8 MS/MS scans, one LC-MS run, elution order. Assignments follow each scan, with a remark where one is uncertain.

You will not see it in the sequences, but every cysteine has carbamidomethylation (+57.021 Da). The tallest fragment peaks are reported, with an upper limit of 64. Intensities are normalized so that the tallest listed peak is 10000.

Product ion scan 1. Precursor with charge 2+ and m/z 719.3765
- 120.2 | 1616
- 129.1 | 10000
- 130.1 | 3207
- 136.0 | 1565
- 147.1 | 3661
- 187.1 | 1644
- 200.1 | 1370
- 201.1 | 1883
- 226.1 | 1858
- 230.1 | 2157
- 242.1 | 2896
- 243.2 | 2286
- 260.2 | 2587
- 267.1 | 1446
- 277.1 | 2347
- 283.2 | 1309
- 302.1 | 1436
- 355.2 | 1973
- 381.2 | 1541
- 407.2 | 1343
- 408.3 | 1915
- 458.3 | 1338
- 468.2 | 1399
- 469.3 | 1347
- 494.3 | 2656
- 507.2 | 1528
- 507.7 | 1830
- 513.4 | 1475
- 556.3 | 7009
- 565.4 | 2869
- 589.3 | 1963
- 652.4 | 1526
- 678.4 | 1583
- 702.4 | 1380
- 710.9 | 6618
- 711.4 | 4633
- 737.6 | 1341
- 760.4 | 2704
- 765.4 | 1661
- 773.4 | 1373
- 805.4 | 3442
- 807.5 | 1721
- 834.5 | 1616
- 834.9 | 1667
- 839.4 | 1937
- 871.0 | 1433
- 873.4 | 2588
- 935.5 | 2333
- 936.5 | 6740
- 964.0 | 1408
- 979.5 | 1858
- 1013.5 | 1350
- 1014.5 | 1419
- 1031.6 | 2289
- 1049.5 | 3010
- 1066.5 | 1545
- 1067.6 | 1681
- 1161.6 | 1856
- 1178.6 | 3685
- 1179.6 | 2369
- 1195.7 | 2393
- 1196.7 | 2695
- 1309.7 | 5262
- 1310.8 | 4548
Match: KNEMQEIASFIK
Match probability: 99%
Calculated mass: 1436.7334 Da; Precursor mass error: +3.5 ppm; Measured neutral mass: 1436.738 Da; Order not shown by the fragments: none
What each peak is: 147.1 y1, 260.2 y2, 407.2 y3, 494.3 y4, 565.4 y5, 678.4 y6, 807.5 y7, 935.5 y8, 468.2 y8++, 1066.5 y9, 1195.7 y10, 1309.7 y11, 760.4 b6, 873.4 b7, 1031.6 b9, 1178.6 b10, 129.1 y1-H2O, 1049.5 y9-NH3, 226.1 b2-NH3, 355.2 b3-NH3, 1013.5 b9-H2O, 1014.5 b9-NH3, 1161.6 b10-NH3, 120.2 F immonium, 1179.6 b10 isotope, 1310.8 y11 isotope

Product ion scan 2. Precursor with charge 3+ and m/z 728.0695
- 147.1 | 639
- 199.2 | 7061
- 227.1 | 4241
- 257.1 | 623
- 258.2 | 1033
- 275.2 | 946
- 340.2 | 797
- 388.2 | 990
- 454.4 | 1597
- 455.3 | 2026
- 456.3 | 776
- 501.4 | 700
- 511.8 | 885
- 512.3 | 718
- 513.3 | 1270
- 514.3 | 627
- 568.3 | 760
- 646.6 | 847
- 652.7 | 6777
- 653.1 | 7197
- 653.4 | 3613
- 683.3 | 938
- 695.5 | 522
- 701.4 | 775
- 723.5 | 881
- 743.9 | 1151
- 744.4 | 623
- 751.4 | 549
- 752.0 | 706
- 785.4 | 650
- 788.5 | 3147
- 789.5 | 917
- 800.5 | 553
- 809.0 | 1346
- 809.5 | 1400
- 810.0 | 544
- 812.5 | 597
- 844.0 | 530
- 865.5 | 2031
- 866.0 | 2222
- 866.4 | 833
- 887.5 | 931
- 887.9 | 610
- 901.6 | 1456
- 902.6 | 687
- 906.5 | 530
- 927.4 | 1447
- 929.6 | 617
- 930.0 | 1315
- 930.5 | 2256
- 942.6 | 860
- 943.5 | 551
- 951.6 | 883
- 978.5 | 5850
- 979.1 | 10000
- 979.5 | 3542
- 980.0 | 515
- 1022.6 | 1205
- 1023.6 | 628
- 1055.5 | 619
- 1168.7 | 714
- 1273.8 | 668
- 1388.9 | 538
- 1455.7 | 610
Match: ILPEIDLDEDKISAEILQK
Match probability: 99%
Calculated mass: 2181.1780 Da; Precursor mass error: +4.0 ppm; Measured neutral mass: 2181.187 Da; Order not shown by the fragments: E9-K11, A14-E15
What each peak is: 147.1 y1, 275.2 y2, 388.2 y3, 501.4 y4, 701.4 y6, 788.5 y7, 901.6 y8, 1273.8 y11, 1388.9 y12, 751.4 y13++, 809.0 y14++, 865.5 y15++, 930.5 y16++, 978.5 y17++, 653.1 y17+++, 227.1 b2, 455.3 b8++, 257.1 y2-H2O, 258.2 y2-NH3, 568.3 b10-H2O++, 199.2 a2, 789.5 y7 isotope, 902.6 y8 isotope

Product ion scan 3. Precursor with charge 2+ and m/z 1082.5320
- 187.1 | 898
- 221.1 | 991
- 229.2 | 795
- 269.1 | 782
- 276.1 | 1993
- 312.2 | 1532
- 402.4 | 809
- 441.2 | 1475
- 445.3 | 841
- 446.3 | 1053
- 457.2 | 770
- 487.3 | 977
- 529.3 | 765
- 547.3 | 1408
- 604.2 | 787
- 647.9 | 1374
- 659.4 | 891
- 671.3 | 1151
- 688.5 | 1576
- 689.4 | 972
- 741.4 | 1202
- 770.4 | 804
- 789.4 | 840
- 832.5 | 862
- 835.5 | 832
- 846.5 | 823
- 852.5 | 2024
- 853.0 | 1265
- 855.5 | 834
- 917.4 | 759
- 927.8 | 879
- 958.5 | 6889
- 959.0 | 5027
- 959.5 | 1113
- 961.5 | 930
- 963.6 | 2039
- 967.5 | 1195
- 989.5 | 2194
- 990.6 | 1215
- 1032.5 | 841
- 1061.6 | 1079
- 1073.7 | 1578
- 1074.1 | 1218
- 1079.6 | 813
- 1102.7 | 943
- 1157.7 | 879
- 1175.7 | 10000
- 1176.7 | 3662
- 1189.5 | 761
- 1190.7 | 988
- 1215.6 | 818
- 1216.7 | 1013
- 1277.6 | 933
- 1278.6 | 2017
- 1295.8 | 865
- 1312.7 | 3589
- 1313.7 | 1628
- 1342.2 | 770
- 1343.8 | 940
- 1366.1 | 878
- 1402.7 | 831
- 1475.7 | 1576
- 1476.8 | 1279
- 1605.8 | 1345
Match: TFPDVEYHPDQFPGLVFR
Match probability: 90%
Calculated mass: 2163.0425 Da; Precursor mass error: +3.2 ppm; Measured neutral mass: 2163.049 Da; Order not shown by the fragments: T1-F2, P3-E6, P9-D10, P13-R18
What each peak is: 688.5 y6, 835.5 y7, 963.6 y8, 1175.7 y10, 1312.7 y11, 1475.7 y12, 958.5 y16++, 689.4 b6, 989.5 b8, 1157.7 y10-H2O, 647.9 y11-H2O++, 671.3 b6-H2O, 221.1 a2, 961.5 a8, 852.5 b7 or y14++, 1073.7 p-H2O++, 990.6 b8 isotope, 1176.7 y10 isotope, 1313.7 y11 isotope

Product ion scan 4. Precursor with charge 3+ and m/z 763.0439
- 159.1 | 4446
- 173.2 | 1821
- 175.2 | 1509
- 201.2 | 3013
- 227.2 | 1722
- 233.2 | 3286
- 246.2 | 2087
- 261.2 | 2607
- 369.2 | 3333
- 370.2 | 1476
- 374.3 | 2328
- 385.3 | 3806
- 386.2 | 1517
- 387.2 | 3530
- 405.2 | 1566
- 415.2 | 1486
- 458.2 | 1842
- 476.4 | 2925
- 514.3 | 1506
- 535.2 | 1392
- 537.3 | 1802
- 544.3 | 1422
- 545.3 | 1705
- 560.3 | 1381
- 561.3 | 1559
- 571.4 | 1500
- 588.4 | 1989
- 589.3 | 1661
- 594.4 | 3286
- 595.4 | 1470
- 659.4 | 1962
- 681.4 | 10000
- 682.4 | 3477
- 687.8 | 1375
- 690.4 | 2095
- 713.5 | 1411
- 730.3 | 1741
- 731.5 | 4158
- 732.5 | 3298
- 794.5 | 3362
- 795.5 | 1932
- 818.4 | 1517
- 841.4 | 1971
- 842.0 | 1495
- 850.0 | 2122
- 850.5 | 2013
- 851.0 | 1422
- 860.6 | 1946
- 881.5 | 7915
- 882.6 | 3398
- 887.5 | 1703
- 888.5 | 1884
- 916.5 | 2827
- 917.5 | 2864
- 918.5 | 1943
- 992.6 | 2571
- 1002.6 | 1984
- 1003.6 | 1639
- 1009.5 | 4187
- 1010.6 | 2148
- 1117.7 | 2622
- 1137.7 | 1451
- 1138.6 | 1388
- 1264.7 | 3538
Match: LSWMAPSETFQQSISGYNIK
Match probability: 99%
Calculated mass: 2286.0991 Da; Precursor mass error: +4.7 ppm; Measured neutral mass: 2286.110 Da; Order not shown by the fragments: L1-S2, M4-A5, P6-F10, N18-K20
What each peak is: 374.3 y3, 537.3 y4, 594.4 y5, 681.4 y6, 794.5 y7, 881.5 y8, 1009.5 y9, 1137.7 y10, 850.0 y15++, 201.2 b2, 387.2 b3, 992.6 y9-NH3, 369.2 b3-H2O, 571.4 b5-H2O, 173.2 a2, 159.1 W immonium, 595.4 y5 isotope, 682.4 y6 isotope, 795.5 y7 isotope, 882.6 y8 isotope, 1010.6 y9 isotope

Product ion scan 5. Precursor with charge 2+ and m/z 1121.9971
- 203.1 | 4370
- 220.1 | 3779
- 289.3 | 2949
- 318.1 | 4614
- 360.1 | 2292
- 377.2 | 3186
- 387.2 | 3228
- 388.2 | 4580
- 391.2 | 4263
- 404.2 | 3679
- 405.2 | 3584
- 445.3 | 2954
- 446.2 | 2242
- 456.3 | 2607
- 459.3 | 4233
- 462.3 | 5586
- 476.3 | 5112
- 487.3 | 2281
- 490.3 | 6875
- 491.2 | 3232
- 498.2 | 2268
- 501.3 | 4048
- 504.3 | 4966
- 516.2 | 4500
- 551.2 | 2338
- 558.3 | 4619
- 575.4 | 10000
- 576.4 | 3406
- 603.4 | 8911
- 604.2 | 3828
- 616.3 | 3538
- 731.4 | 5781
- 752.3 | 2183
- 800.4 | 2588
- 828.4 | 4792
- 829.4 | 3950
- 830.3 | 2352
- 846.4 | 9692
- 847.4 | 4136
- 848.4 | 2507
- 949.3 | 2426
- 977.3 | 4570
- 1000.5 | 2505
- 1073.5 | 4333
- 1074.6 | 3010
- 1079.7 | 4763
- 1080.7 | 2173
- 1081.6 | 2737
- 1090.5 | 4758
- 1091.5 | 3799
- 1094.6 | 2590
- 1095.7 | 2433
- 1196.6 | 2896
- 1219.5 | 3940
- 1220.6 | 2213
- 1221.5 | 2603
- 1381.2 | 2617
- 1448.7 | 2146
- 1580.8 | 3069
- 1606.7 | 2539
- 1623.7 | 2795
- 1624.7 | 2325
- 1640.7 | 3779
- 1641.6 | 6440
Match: LGLGYVPQNFEDDMIESDNS
Match probability: 90%
Calculated mass: 2241.9736 Da; Precursor mass error: +2.7 ppm; Measured neutral mass: 2241.980 Da; Order not shown by the fragments: L1-Y5, P7-Q8, N9-D13, M14-I15, E16-D18, N19-S20
What each peak is: 220.1 y2, 551.2 y5, 1640.7 y14, 504.3 b5, 603.4 b6, 828.4 b8, 1448.7 b13, 1623.7 y14-NH3, 487.3 b5-NH3, 800.4 a8, 604.2 b6 isotope, 1624.7 y14-NH3 isotope

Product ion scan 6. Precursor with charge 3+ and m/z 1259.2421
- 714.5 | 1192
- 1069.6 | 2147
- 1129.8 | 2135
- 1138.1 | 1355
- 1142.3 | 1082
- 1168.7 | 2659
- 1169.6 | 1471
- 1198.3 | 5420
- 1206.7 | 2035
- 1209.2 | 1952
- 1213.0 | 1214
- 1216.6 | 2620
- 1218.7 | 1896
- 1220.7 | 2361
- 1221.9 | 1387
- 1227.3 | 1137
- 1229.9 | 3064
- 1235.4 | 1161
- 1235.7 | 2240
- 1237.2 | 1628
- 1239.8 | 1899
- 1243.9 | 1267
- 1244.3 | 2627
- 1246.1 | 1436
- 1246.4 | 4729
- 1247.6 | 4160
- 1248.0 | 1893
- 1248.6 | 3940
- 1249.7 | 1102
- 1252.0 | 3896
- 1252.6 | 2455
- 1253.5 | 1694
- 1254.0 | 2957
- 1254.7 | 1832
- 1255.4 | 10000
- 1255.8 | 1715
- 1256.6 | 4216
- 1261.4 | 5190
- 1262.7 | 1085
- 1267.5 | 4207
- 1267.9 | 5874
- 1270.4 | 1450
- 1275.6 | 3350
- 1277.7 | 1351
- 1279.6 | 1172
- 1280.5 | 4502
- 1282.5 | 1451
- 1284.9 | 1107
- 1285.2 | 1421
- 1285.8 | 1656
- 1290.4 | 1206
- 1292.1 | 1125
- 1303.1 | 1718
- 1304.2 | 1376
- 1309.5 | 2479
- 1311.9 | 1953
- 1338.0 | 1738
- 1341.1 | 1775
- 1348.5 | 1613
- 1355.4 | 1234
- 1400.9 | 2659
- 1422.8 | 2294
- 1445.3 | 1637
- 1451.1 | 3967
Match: EIGNEDSTAAMTCDLVDESQTLQVVNQIMDTYGK
Match probability: 60%
Measured neutral mass: 3774.704 Da
What each peak is: 714.5 y6, 1069.6 y9, 1168.7 y10, 1267.9 y11, 1220.7 b12, 1255.4 b23++, 1246.4 b23-H2O++, 1169.6 y10 isotope, 1221.9 b12 isotope

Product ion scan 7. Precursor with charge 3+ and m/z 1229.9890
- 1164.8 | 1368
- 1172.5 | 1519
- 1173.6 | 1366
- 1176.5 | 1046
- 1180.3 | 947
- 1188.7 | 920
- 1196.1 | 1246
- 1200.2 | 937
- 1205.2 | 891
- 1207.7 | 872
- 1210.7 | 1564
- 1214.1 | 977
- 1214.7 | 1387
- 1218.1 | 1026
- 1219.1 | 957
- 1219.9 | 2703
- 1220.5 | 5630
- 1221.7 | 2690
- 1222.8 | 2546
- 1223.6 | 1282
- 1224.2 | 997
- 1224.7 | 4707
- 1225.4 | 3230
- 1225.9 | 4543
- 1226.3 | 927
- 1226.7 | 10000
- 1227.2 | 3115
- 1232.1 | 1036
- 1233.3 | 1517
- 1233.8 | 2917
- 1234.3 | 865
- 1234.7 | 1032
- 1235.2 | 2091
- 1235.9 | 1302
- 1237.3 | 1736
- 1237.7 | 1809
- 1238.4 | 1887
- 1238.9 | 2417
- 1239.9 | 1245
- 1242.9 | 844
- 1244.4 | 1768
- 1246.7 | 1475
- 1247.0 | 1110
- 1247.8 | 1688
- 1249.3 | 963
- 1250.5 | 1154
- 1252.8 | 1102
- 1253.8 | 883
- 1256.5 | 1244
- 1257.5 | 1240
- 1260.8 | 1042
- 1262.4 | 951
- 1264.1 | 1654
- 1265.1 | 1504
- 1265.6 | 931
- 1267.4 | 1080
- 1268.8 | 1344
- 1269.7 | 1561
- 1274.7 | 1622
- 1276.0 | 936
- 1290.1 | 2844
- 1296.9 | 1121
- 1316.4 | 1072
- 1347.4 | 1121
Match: LIVIAEDVEPPEVVAHLPILCEEQGAAFAFVPSK
Match probability: 60%
Measured neutral mass: 3686.945 Da
What each peak is: -

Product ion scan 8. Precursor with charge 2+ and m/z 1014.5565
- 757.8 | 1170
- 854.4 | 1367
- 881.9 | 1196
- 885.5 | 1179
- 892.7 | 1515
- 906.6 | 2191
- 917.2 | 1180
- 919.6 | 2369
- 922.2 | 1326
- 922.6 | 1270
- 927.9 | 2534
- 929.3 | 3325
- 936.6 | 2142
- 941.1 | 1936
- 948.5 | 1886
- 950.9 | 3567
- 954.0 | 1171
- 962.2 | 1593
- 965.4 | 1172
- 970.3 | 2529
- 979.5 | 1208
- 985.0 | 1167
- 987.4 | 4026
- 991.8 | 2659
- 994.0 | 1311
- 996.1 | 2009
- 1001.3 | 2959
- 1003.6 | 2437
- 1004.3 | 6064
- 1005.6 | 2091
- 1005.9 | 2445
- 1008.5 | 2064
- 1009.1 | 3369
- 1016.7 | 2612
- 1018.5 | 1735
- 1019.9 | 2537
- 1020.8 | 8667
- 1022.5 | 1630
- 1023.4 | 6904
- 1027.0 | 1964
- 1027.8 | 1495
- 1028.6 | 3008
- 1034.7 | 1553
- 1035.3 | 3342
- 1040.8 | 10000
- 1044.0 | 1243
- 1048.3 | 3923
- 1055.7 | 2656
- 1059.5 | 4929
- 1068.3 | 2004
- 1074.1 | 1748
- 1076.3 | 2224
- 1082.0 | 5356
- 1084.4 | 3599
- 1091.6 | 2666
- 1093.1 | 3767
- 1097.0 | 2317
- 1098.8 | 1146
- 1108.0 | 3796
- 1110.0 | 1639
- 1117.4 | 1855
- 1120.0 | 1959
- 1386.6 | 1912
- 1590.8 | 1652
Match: QEPLLLEIQSFLNAVEGK
Match probability: 45%
Other candidates: PDAVARNLVGEVISRFER (10%)
The evidence is split between these peptides.
Measured neutral mass: 2027.098 Da
What each peak is under the best match: 950.9 y17++, 936.6 b8, 919.6 b8-NH3

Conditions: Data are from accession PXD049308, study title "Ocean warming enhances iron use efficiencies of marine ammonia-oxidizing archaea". Source species: Nitrosopumilus maritimus SCM1. The study asks how growth temperature and iron availability interact to shape iron requirements and iron use efficiency in the marine ammonia-oxidizing archaeon Nitrosopumilus maritimus SCM1. Cultures were grown at 23, 27 and 32 °C under low-iron (250 nM) and high-iron (1.25 µM) conditions, and whole-cell proteomes were compared. Experimental condition: strain: SCM1; material: whole cells; medium: trace metal clean medium with 1 mM ammonia. The peptides come from proteins digested with trypsin. Which instrument? Orbitrap Fusion. Fragment m/z values are accurate only to about 0.5.